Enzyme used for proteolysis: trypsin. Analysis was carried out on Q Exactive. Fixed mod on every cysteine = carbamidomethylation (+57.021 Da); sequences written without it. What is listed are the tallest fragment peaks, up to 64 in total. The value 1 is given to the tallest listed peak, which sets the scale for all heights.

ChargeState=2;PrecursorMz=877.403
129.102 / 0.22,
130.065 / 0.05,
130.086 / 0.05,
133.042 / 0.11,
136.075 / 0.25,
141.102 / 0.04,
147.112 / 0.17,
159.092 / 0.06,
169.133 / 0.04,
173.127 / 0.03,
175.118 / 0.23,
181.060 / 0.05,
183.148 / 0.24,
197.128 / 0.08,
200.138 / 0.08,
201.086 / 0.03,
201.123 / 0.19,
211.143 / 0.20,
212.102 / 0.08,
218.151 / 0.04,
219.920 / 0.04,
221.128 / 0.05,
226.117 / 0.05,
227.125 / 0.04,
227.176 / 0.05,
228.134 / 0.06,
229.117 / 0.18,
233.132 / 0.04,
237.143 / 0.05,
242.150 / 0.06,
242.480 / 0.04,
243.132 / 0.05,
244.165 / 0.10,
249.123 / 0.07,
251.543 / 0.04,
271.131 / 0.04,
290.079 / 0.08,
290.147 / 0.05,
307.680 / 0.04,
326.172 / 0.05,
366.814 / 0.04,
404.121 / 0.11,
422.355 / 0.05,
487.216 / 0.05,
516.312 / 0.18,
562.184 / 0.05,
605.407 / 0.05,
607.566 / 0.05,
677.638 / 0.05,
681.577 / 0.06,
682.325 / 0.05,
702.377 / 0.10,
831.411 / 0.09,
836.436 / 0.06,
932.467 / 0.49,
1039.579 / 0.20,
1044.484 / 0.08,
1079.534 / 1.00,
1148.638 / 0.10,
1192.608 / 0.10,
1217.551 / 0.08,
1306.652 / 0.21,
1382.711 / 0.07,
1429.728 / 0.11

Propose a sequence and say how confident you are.
SACENIFTEADLIDR
Match probability: 99%
Not ruled out: none found

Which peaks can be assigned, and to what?
1079.53 [y9], 932.47 [y8], 175.12 [y1], 1306.65 [y11], 516.31 [y4], 133.04 [immonium C(cam)], 404.12 [CEN internal], 702.38 [y6], 1192.61 [y10], 831.41 [y7], 290.15 [y2], 562.18 [b5]

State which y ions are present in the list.
y1, y2, y4, y6, y7, y8, y9, y10 and y11.

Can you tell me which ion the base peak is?
The peak at m/z 1079.534 is the ion y9, which here means the last 9 residues (FTEADLIDR), charge 1+.

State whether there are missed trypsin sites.
Missed cleavages: none.